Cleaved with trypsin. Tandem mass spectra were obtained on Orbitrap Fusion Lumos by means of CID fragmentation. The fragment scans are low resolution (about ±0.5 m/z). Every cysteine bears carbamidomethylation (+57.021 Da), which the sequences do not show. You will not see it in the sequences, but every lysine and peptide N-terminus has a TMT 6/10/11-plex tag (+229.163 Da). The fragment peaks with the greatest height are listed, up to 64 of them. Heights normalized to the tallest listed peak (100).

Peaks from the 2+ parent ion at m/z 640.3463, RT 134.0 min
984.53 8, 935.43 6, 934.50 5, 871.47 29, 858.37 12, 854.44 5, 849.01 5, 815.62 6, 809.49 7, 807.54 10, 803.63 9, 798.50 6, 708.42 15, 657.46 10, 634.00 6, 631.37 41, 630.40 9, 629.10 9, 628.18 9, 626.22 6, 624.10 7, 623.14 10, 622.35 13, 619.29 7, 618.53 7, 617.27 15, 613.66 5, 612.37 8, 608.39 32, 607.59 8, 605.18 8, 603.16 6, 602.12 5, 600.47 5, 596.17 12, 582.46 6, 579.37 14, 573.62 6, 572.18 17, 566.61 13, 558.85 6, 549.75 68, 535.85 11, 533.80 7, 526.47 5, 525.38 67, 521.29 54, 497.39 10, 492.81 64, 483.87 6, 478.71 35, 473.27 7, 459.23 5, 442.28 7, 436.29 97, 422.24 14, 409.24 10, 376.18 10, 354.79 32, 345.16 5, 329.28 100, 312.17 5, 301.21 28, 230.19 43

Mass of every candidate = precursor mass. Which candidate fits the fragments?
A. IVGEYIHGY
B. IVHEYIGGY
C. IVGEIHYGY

Pick B, IVHEYIGGY.

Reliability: 0.98
Peaks accounted for: 436.29 is b5++; 549.75 is b8++; 492.81 is b6++; 521.29 is b7++; 631.37 is prec-H2O++; 354.79 is b4++; 871.47 is b5; 572.18 is y5; 708.42 is b4; 579.37 is b3; 409.24 is y4; 984.53 is b6; 442.28 is b2